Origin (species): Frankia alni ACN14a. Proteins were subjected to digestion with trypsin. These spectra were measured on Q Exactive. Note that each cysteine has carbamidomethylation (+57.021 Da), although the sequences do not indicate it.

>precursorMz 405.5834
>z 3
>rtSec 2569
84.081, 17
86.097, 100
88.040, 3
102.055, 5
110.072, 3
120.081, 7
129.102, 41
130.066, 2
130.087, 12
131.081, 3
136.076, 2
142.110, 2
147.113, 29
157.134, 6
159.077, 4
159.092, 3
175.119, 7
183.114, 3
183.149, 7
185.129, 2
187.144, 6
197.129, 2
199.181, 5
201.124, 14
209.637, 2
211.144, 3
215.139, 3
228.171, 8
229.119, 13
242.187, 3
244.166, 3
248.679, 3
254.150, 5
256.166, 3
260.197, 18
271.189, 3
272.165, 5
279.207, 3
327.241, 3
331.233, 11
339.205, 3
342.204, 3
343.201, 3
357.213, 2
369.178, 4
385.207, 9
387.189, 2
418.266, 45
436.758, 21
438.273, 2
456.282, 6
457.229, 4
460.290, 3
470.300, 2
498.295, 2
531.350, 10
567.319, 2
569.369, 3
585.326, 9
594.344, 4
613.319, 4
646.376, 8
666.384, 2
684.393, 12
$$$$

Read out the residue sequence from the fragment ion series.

Precursor m/z 405.5834 at 3+ works out to 1213.728 Da neutral mass.

y fragments, read from the C-terminus, starting with one water and one proton (19.018):
y1 147.113: +128.095 = K
y2 260.197: +113.084 = L/I
y3 331.233: +71.036 = A
y4 418.266: +87.033 = S
y5 531.350: +113.084 = L/I
y6 646.376: +115.026 = D
Step from the final y ion to the whole peptide (MH+): 568.36 = an open gap

With a proton (1.007) as the starting point, the b ladder from the N-terminus reads:
b2 228.171: +227.164 = a gap (could be K + V, in either order)
b3 327.241: +99.070 = V
b4 456.282: +129.041 = E
b5 569.369: +113.087 = L/I
b6 684.393: +115.024 = D

So far the sequence reads [227.164]VELDLSALK, with masses in place of the unread parts. Leu and Ile weigh the same, so both are written L.

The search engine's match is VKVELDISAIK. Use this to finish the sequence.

Gap 227.164 -> VK (227.163)
The whole peptide comes to 1213.728 Da, against 1213.728 measured.

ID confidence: 99%
Assignments:
L/I immonium	86.10
y4	418.27
y1-H2O	129.10
y1	147.11
y2	260.20
K-NH3 immonium	84.08
y4-NH3++	201.12
int. VE	229.12
b6	684.39
y1-NH3	130.09
y3	331.23
y5	531.35
y6	646.38
b2	228.17
b4	456.28
int. AI-CO	157.13
E immonium	102.06
int. SA	159.08
int. VELD	457.23
b2-NH3	211.14
int. SA-CO	131.08
D immonium	88.04
y2-H2O	242.19
b3	327.24
b5	569.37
int. VEL	342.20
int. KVE-H2O	339.21
y4++	209.64
int. KVE	357.21
int. DISA	387.19
b6-H2O	666.38
b4-H2O	438.27
int. AI	185.13
int. KVEL	470.30